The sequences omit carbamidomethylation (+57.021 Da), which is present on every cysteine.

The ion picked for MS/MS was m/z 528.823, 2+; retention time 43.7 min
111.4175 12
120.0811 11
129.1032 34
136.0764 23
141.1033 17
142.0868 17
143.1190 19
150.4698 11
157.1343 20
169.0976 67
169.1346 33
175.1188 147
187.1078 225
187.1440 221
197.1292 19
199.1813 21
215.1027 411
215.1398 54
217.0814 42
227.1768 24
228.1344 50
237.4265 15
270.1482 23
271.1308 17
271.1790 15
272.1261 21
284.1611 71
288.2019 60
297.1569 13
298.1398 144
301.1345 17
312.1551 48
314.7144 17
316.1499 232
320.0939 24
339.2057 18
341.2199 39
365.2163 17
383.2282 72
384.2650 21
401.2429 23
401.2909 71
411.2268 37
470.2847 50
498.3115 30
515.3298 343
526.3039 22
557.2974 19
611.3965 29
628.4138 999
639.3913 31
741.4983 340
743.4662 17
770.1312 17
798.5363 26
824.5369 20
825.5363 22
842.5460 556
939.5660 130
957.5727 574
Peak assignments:
175.1188,y1 +R
288.2019,y2 +I
401.2909,y3 +L
515.3298,y4 +N
628.4138,y5 +L
314.7144,y5 2+
741.4983,y6 +I
842.5460,y7 +T
957.5727,y8 +D
215.1027,b2 +VD
316.1499,b3 +T
271.1790,y2-NH3
384.2650,y3-NH3
824.5369,y7-H2O
939.5660,y8-H2O
470.2847,y8-H2O 2+
298.1398,b3-H2O
411.2268,b4-H2O
187.1078,a2
187.1440,int. TI-CO
197.1292,int. TI-H2O
199.1813,int. IL-CO
215.1398,int. TI
217.0814,int. DT
227.1768,int. IL
228.1344,int. LN
341.2199,int. ILN
825.5363,y7-H2O M+1
Assignment: VDTILNLIR
Match confidence: almost certain, 99%
Modified residues: none | Theoretical neutral mass: 1055.6339 Da | Intensity explained: 85% | Bond coverage: 8 of 8 | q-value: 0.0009 | Precursor neutral mass: 1055.631 Da | Specificity: one end was not made by the enzyme | Stretches of unproven order: none

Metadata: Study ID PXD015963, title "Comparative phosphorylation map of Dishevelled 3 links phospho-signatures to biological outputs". Source species: Homo sapiens. Sample conditions: strain: HEK293T; material: cells, anti-FLAG immunoprecipitate (DVL3 gel band); genotype: FLAG-DVL3 overexpression; treatment: CK1ε co-expression; extract: unenriched digest. The protease here was trypsin. Note that the data were acquired on LTQ Orbitrap Elite with HCD fragmentation.